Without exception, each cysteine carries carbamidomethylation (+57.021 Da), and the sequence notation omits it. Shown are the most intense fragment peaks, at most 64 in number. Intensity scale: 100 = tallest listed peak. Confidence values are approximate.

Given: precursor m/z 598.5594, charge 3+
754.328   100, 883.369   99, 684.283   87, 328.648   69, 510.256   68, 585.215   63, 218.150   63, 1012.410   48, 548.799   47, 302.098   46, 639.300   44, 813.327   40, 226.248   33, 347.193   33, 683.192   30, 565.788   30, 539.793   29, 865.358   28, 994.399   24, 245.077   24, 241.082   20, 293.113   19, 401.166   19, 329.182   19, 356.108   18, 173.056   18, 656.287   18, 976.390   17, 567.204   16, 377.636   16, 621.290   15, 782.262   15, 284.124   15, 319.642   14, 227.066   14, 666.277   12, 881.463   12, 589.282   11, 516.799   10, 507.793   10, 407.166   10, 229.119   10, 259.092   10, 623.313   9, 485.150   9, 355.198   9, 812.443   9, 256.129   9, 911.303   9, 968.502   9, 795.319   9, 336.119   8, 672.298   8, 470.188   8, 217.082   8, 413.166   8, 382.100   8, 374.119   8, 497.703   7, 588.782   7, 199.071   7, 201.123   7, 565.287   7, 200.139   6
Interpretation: DGEVS(+79.97)DVEEDEYEAK (firm)
Mods: phosphorylation on S5
Calculated mass: 1792.6564 Da
Error: -0.0 ppm
Explained intensity: 68%
Measured neutral mass: 1792.656 Da
Order not shown by the fragments: D1-G2, S5-D6, A14-K15
Peak annotations: 173.056 = b2, 200.139 = y2-18, 201.123 = y2-17, 217.082 = internal-ED-28, 218.150 = y2, 227.066 = internal-ED-18, 229.119 = internal-EV, 241.082 = internal-EE-18, 245.077 = internal-ED, 259.092 = internal-EE, 293.113 = internal-EY, 302.098 = b3, 329.182 = y3-18, 347.193 = y3, 356.108 = internal-EED-18, 374.119 = internal-EED, 382.100 = internal-VS(+79.97)D, 401.166 = b4, 470.188 = b5-98, 497.703 = y8-18^2, 510.256 = y4, 585.215 = b6-98, 621.290 = y5-18, 639.300 = y5, 683.192 = b6, 684.283 = b7-98, 754.328 = y6, 782.262 = b7, 813.327 = b8-98, 865.358 = y7-18, 883.369 = y7, 911.303 = b8, 994.399 = y8-18, 1012.410 = y8

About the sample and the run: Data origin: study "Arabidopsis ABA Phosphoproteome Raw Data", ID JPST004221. Origin (species): Arabidopsis thaliana. Sample conditions: strain: Col-0; genotype: wild type; material: root; treatment: abscisic acid (ABA); dose: 50 µM; time: 0 min; extract: phosphopeptide enrichment (HAMMOC). Proteins were digested with trypsin. The fragmentation method was HCD, and the measurements were made on Q Exactive.